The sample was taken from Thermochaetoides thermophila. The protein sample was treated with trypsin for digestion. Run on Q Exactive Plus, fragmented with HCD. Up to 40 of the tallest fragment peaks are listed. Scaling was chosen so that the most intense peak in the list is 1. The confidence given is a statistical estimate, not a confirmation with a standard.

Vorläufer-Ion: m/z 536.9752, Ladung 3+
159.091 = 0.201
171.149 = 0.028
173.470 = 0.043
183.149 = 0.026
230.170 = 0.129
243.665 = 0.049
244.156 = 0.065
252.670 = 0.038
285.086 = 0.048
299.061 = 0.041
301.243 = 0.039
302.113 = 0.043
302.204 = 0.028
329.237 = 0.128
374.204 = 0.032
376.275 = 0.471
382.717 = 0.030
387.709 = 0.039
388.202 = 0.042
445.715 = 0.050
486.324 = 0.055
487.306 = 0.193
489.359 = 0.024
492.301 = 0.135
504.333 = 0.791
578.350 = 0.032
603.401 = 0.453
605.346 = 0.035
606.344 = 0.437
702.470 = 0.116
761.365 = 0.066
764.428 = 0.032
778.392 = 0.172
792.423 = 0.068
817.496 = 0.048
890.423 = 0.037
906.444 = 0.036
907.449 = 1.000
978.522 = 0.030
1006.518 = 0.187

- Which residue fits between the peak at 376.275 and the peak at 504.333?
  For a gap of 128.058, the match is glutamine (Q), with residue mass 128.059.

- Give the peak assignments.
  b5 907.449
y2 504.333
y1 376.275
y3 603.401
b3 606.344
immonium W 159.091
y2-NH3 487.306
b6 1006.518
b2 492.301
tag ion 230.170
b1 329.237
y4 702.470
b4 792.423
y2-NH3++ 244.156
y2-H2O 486.324
y5 817.496
internal WD 302.113
a1 301.243
y2++ 252.670
b5-NH3 890.423
a4 764.428
a3 578.350
a6 978.522
y3++ 302.204

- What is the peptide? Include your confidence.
  (tmt)-VYNWDVVQK(tmt) (99%)

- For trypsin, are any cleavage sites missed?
  Zero missed sites.

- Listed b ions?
  b1, b2, b3, b4, b5 and b6.

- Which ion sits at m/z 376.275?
  The ion y1 accounts for m/z 376.275: the last residue (K), charge 1+.